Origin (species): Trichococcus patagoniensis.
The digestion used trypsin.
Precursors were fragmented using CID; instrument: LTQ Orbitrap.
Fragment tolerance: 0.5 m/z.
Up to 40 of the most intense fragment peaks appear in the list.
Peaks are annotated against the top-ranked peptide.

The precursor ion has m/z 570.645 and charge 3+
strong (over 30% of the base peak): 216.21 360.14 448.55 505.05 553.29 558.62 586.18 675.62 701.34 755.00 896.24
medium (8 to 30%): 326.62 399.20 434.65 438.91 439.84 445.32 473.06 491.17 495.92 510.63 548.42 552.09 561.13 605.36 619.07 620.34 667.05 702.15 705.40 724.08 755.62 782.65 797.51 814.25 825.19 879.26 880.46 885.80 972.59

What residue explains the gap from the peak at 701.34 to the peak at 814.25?
A difference of 112.91 is observed; it matches leucine or isoleucine (L/I), residue mass 113.08.

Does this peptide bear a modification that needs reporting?
No.

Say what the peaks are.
{"y3": 360.14, "y4": 473.06, "y5": 586.18, "y6": 701.34, "y7": 814.25, "y9": 972.59, "y13 2+": 705.40, "y14 2+": 755.00, "b8": 825.19, "b9": 896.24, "b9 2+": 448.55, "b10 2+": 505.05, "b12 2+": 619.07, "b13 2+": 675.62, "b15 2+": 782.65, "b9-H2O 2+": 439.84, "y6 M+1": 702.15}

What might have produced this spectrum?
NSVSHNVSALDLLNVK
Certainty: 0.99

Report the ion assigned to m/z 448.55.
You are looking at b9 2+ at m/z 448.55, which corresponds to the first 9 residues (NSVSHNVSA), charge 2+.

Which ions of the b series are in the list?
b8, b9, b10, b12, b13 and b15.

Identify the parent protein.
Aldehyde-alcohol dehydrogenase (C8U37_1337, A0A2T5I843), residues 437 to 452.

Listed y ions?
y3, y4, y5, y6, y7, y9, y13 and y14.